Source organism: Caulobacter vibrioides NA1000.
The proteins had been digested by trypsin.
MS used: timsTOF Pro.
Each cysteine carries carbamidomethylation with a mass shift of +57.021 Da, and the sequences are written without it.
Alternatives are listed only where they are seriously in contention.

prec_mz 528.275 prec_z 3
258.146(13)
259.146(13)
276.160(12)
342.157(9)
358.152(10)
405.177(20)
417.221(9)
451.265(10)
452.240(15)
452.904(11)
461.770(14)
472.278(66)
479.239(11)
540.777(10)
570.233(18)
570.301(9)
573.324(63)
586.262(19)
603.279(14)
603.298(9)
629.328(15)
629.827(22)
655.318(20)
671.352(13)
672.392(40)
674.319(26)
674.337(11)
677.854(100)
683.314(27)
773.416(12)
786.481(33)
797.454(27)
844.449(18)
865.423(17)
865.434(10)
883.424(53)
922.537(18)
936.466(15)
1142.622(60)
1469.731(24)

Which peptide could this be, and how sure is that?
LDPDGYHLVTPVEK (99%)

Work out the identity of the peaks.
y12(2+) 677.85
y4 472.28
y5 573.32
y10 1142.62
y6 672.39
int PDGYHL 683.31
y13 1469.73
y11(2+)+i 629.83
int PDGYH 570.23
y8 922.54
y12(3+) 452.24
y11(2+) 629.33
y8(2+) 461.77
y2-H2O 258.15
y2 276.16
int HLVT 451.27
int GYH 358.15